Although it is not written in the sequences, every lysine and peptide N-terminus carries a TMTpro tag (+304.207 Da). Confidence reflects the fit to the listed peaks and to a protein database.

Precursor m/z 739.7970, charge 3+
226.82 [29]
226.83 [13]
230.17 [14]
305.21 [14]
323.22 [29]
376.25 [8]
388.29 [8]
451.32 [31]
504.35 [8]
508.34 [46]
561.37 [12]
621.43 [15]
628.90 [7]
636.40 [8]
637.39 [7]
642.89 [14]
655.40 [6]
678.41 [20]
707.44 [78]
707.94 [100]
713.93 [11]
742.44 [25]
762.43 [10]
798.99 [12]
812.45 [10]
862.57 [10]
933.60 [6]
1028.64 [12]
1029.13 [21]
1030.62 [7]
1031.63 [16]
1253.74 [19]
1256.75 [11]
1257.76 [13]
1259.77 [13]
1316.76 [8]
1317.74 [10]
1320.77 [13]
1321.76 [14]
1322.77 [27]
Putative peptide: AIKEAYAAGLLGK, 0.99
Mods: only the fixed ones | Precursor mass error: -1.0 ppm | Cleavages seen: 9 of 12 | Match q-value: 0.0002 | Source protein: NADH-quinone oxidoreductase subunit F (nuoF, Q6MIR7)
Peak assignments:
tag ion	305.21
b1	376.25
y1	451.32
y2	508.34
b5^2	561.37
y3	621.43
b6^2	642.89
b7^2	678.41
b8^2	713.93
b9^2	742.44
b10^2	798.99
y6	862.57
y7	933.60

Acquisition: Organism: Bdellovibrio bacteriovorus HD100. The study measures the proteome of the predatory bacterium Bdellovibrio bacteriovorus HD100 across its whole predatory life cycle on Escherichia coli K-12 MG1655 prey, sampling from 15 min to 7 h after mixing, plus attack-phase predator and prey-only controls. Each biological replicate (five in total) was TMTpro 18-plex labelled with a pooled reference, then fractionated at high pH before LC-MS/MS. Sample conditions: strain: HD100 and K-12 MG1655; material: cell pellet; genotype: wild type; medium: Ca/HEPES buffer. Proteolysis was carried out with trypsin. MS used: Orbitrap Fusion Lumos.